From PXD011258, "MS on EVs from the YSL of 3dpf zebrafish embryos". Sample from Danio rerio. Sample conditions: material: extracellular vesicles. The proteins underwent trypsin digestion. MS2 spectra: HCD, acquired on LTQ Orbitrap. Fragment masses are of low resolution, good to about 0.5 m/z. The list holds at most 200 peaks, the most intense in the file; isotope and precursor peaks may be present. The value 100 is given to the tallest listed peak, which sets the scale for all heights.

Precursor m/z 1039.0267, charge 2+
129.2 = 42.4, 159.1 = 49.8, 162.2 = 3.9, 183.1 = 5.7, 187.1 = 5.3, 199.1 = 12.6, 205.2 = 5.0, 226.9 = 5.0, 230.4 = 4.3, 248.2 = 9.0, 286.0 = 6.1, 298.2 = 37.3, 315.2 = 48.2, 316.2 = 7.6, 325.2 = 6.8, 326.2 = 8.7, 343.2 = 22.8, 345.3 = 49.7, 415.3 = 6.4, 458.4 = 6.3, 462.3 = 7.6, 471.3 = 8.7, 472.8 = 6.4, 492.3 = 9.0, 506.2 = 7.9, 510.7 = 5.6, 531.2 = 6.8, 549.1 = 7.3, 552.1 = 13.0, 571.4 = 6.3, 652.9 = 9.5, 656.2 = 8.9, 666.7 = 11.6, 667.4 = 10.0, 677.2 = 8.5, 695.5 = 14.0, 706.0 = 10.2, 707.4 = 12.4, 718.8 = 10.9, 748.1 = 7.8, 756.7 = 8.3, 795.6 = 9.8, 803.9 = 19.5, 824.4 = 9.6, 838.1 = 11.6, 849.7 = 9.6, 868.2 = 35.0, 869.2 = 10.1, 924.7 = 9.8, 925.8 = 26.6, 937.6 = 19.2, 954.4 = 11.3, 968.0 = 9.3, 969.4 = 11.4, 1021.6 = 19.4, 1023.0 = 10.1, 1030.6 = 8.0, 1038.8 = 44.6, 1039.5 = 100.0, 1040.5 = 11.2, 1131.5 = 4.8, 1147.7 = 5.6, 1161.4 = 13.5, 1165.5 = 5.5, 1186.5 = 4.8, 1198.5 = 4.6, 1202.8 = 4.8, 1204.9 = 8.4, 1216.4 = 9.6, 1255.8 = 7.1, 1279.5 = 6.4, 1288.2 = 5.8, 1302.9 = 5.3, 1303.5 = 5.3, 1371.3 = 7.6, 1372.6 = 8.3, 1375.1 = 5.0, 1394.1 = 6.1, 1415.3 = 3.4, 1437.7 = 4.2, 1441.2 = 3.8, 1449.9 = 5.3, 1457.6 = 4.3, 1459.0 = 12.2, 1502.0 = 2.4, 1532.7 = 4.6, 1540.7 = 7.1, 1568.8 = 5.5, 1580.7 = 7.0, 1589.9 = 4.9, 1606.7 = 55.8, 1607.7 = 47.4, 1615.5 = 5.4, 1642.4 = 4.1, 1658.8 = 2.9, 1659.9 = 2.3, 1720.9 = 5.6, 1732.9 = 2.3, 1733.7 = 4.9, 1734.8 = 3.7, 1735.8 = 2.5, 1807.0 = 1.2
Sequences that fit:
1. GVWKPETNEVLNMSFPTK - firm
Modifications: none
Theoretical neutral mass: 2076.0350 Da
Matched intensity: 38%
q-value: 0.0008
From protein: Trimeric intracellular cation channel type A (tmem38a, Q6P2T0)
Measured neutral mass: 2076.039 Da
Order taken from the database: G1-W3, P5-T7, E9-V10, N12-S14, T17-K18
Peak assignments: 129.2 [a2], 159.1 [imm W], 230.4 [y2-H2O], 248.2 [y2], 315.2 [a3], 325.2 [b3-H2O], 343.2 [b3], 345.3 [y3], 471.3 [b4], 492.3 [y4], 803.9 [y14^2], 824.4 [y7], 868.2 [y15^2], 937.6 [y8], 1147.7 [y10-H2O], 1165.5 [y10], 1279.5 [y11], 1568.8 [b14-NH3], 1589.9 [y14-NH3], 1606.7 [y14], 1607.7 [y14 iso1], 1732.9 [b15]